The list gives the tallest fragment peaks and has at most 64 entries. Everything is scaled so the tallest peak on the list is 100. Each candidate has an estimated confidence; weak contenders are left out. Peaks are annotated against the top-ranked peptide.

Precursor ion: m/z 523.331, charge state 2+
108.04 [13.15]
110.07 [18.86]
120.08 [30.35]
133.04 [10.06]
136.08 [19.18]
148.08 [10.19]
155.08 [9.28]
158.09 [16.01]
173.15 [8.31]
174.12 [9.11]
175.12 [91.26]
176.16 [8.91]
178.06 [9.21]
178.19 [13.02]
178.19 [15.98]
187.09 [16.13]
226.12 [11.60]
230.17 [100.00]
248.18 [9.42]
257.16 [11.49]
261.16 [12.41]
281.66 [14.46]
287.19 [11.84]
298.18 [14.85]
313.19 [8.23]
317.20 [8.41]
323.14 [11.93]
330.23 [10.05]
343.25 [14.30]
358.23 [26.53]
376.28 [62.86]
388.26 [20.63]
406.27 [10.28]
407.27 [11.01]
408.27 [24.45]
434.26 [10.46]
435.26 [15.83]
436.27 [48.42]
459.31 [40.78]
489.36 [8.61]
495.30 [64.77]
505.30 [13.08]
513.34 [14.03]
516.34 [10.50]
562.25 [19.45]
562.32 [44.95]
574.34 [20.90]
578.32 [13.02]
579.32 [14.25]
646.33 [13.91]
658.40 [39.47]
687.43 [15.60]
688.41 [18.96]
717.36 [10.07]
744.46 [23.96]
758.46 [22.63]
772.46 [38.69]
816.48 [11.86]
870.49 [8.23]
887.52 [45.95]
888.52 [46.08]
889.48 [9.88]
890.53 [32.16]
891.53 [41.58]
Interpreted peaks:
158.09,y1-NH3
175.12,y1
230.17,intact tag
317.20,b1
459.31,a3
574.34,b4
687.43,b5
758.46,b6
Leading candidate: [+229.1629]-SIGSIALR
Confidence: near certain
Modified residues: a TMT 6/10/11-plex tag on the N-terminus
Monoisotopic mass: 1044.6494 Da
Explained intensity: 22%
Protein match: GPI inositol-deacylase (PGAP1, Q75T13)
Taxon: Homo sapiens
Observed mass: 1044.647 Da

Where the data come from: The sample analysed here came from Homo sapiens. Digest: trypsin. Precursors were fragmented using HCD; instrument: Q Exactive.